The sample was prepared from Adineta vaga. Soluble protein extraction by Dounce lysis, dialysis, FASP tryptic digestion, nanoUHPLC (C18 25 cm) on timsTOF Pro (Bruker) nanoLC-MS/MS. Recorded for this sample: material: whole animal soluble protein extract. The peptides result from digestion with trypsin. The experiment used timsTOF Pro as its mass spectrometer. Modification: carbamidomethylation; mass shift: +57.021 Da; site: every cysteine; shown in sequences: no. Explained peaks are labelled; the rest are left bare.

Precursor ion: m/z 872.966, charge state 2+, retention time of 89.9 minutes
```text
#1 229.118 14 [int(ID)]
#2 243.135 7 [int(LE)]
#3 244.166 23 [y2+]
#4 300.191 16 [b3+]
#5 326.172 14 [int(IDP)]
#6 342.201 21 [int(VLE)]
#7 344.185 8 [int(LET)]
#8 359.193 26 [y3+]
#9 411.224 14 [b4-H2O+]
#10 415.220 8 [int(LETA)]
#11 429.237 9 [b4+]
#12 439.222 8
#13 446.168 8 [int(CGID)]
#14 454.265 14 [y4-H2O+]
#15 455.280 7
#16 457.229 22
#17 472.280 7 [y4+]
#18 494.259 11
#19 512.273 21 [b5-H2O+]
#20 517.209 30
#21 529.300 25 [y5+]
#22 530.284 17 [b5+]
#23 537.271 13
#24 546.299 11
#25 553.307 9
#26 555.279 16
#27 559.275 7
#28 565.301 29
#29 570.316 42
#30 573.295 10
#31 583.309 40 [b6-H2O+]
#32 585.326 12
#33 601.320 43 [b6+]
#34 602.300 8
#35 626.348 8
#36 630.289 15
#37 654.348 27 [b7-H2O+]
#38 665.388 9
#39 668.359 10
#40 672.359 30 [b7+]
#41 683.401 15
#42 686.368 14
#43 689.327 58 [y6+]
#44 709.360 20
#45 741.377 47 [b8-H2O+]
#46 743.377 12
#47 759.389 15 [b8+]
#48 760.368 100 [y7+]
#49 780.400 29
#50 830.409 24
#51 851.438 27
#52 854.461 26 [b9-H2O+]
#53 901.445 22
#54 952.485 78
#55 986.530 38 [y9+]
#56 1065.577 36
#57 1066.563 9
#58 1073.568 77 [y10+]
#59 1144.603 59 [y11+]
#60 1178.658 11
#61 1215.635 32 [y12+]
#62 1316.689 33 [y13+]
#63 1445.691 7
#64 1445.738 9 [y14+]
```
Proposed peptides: {"SVLETAASLIACGIDPK": "confident, 99%"}
Formula: C75H129N19O26S
Calculated mass: 1743.9077 Da
Matched intensity: 60%
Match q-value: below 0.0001
Precursor neutral mass: 1743.917 Da